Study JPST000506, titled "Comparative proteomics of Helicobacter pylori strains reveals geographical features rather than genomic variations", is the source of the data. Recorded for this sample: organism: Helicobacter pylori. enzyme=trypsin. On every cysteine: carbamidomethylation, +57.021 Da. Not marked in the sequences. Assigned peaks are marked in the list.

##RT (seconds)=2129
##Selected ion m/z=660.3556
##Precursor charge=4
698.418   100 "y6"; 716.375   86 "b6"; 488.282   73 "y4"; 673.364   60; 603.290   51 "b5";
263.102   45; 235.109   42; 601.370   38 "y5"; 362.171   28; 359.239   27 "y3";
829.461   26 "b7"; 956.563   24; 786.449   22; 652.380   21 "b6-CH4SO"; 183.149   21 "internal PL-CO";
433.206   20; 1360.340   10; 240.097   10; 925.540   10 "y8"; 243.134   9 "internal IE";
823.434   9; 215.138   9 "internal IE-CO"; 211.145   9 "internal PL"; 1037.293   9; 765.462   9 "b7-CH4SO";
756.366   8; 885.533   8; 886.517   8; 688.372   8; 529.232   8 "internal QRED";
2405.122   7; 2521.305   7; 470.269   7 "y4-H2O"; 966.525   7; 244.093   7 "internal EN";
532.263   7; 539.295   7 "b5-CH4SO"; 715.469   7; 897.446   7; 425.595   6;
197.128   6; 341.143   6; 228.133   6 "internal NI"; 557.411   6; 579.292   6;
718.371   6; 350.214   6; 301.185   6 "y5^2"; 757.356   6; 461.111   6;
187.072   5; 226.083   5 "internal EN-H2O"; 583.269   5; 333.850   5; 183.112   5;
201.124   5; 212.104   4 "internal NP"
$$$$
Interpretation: M[Oxidation]REVALIENIQREDLNPLELAR
Assignment confidence: 0.90
Chemical formula: C112H192N34O37S; Intensity explained: 55%; Bond coverage: 8 of 21; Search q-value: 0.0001; Precursor neutral mass: 2637.393 Da; Residues whose order the peaks leave open: M1-A5, E8-D14, L15-N16, L20-R22